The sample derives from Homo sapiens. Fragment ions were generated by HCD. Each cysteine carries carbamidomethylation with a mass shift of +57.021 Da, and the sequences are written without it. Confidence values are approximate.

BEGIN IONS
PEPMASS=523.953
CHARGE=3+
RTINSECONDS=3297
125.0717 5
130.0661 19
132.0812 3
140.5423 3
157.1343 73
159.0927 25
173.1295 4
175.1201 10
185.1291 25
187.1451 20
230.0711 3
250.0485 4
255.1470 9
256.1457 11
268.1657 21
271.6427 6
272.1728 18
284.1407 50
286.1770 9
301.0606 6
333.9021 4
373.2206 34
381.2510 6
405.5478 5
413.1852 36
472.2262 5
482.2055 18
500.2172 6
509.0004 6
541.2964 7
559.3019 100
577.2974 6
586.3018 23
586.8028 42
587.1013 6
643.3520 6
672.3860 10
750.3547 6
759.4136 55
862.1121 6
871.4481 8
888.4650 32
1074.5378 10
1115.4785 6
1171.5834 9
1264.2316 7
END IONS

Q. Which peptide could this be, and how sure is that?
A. AITLPWESLWTPR
Reliability: 0.99
Close rivals: n/a

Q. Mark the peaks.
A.
ion	m/z
y1	175.1201
y2	272.1728
y3	373.2206
y4	559.3019
y5	672.3860
y6	759.4136
y7	888.4650
y8	1074.5378
y9	1171.5834
y9 2+	586.3018
b2	185.1291
b3	286.1770
y2-NH3	255.1470
y4-H2O	541.2964
y4-NH3 2+	271.6427
y9-H2O 2+	577.2974
b3-H2O	268.1657
b4-H2O	381.2510
a2	157.1343
int(PW-CO)	256.1457
int(PW)	284.1407
int(PWE)	413.1852
int(PWES)	500.2172
immonium W	159.0927

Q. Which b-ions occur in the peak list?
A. b2 and b3.

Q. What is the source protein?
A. Ligand-gated cation channel ZACN (ZACN, Q401N2), residues 107 to 119.